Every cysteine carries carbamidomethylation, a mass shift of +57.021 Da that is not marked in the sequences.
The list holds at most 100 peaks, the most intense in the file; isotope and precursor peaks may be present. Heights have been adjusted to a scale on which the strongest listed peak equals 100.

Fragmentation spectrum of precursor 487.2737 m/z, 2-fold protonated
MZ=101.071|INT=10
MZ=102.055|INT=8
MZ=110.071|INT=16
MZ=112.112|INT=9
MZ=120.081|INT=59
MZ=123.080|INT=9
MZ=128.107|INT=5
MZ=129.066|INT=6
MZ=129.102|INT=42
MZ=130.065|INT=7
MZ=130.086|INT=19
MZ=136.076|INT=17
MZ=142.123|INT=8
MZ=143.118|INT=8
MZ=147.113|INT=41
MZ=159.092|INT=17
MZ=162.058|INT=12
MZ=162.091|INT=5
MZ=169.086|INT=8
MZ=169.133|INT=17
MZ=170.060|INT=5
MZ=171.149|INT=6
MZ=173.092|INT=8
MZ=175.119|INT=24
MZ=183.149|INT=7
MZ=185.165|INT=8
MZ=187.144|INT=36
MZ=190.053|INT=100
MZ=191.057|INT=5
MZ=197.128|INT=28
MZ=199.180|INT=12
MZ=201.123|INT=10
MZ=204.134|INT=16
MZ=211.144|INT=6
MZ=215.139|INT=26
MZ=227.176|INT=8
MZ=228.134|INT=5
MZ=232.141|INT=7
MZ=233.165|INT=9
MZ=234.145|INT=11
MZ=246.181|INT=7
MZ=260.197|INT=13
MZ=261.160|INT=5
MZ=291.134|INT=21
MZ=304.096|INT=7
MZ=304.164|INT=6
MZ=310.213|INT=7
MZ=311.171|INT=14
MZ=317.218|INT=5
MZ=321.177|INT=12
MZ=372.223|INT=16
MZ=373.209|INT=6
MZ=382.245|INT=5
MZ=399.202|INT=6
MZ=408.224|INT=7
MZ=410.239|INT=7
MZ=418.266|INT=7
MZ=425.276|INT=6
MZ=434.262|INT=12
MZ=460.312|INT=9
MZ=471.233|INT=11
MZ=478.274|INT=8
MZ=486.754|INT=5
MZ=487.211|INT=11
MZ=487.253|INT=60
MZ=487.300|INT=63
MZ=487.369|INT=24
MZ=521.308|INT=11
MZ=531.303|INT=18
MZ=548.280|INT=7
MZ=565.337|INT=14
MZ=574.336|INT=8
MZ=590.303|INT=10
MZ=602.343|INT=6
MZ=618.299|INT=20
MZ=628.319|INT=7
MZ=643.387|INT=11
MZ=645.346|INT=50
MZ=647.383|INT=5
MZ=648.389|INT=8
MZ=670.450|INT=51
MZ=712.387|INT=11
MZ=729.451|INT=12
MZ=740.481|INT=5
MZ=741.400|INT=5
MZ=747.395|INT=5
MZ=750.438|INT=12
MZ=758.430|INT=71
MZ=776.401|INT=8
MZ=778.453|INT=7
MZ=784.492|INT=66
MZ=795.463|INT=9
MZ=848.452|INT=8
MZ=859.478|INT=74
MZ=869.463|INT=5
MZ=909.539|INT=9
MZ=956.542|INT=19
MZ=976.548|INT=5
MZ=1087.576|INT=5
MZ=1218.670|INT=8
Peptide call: (+42.01)-M(+15.99)NPLTLVK (0.99)
PTMs: acetylation on the N-terminus and oxidation on M1
Molecular formula: C43H76N10O13S
Theoretical neutral mass: 972.5314 Da
Mass error: +1.5 ppm
Neutral mass: 972.533 Da
Residues whose order the peaks leave open: P3-L4, T5-L6
Assignments:
| m/z | ion |
|---|---|
| 190.053 | b1 |
| 784.492 | y7 |
| 670.450 | y6 |
| 129.102 | y1-H2O |
| 147.113 | y1 |
| 130.086 | y1-NH3 |
| 162.058 | a1 |
| 460.312 | y4 |
| 246.181 | y2 |
| 304.096 | b2 |
| 425.276 | internal PLTL |
| 191.057 | b1 13C |

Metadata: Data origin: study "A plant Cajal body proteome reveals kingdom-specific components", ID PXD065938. The biological material was derived from Nicotiana benthamiana. Conditions of this sample: material: leaf nuclear fractions and isolated Cajal bodies; extract: fluorescence-activated sorted nuclei and particles, crosslink reversed; method: label-free, Orbitrap Exploris 480, top20 HCD; pooled peak list. Digest: trypsin. Where isotope peaks gave a fragment's charge, it was converted to its singly charged m/z.